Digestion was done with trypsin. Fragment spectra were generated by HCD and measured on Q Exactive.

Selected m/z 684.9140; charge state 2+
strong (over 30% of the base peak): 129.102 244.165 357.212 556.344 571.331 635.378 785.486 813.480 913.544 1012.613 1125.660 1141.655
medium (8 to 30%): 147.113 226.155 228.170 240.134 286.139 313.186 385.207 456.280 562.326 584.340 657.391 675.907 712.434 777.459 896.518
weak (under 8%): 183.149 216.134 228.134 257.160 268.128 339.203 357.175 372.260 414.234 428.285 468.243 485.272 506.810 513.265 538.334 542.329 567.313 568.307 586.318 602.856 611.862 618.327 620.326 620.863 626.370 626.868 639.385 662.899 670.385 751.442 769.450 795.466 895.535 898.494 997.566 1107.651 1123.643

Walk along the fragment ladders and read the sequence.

The precursor at m/z 684.9140, charge 2+, has a neutral mass of 1367.813 Da.

Start at 19.018 (water plus a proton) and follow the y series from the C-terminus:
y1 147.113: +128.095 = K
y2 244.165: +97.052 = P
y3 372.260: +128.095 = K
y5 556.344: +184.084 = possibly P + S (order not shown)
y6 657.391: +101.047 = T
y7 785.486: +128.095 = K
y8 913.544: +128.058 = Q
y9 1012.613: +99.069 = V
y10 1141.655: +129.042 = E
Mass difference, last y ion to MH+: 227.17 = possibly K + V (order not shown)

b fragments, read from the N-terminus, starting with one proton (1.007):
b2 228.170: +227.163 = possibly K + V (order not shown)
b3 357.212: +129.042 = E
b4 456.280: +99.068 = V
b5 584.340: +128.060 = Q
b6 712.434: +128.094 = K
b7 813.480: +101.046 = T
b9 997.566: +184.086 = possibly P + S (order not shown)
b10 1125.660: +128.094 = K
What remains between the final b ion and the whole peptide (MH+, less water)? 225.15 = possibly K + P (order not shown)

What the steps support is [227.163]EVQKT[184.086]KPK; they leave the rest open.

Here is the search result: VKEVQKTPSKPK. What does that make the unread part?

227.163 Da is VK, whose residues add up to 227.163.
184.086 Da is PS, whose residues add up to 184.085.
Whole peptide: calculated 1367.814 Da, measured 1367.813.

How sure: almost certain
Annotation:
147.113 y(1) +K
244.165 y(2) +P
372.260 y(3) +K
556.344 y(5) +PS
657.391 y(6) +T
785.486 y(7) +K
913.544 y(8) +Q
1012.613 y(9) +V
506.810 y(9)^2
1141.655 y(10) +E
571.331 y(10)^2
635.378 y(11)^2 +K
228.170 b(2) +VK
357.212 b(3) +E
456.280 b(4) +V
584.340 b(5) +Q
712.434 b(6) +K
813.480 b(7) +T
997.566 b(9) +PS
1125.660 b(10) +K
611.862 b(11)^2 +P
129.102 y(1)-H2O
226.155 y(2)-H2O
538.334 y(5)-H2O
639.385 y(6)-H2O
895.535 y(8)-H2O
896.518 y(8)-NH3
1123.643 y(10)-H2O
562.326 y(10)-H2O^2
626.370 y(11)-H2O^2
626.868 y(11)-NH3^2
339.203 b(3)-H2O
567.313 b(5)-NH3
795.466 b(7)-H2O
1107.651 b(10)-H2O
602.856 b(11)-H2O^2
428.285 a(4)
675.907 precursor-H2O^2
216.134 int(SK)
228.134 int(VQ)
257.160 int(QK)
268.128 int(TPS-H2O)
286.139 int(TPS)
313.186 int(PSK)
357.175 int(EVQ)
414.234 int(KTPS)
485.272 int(KEVQ)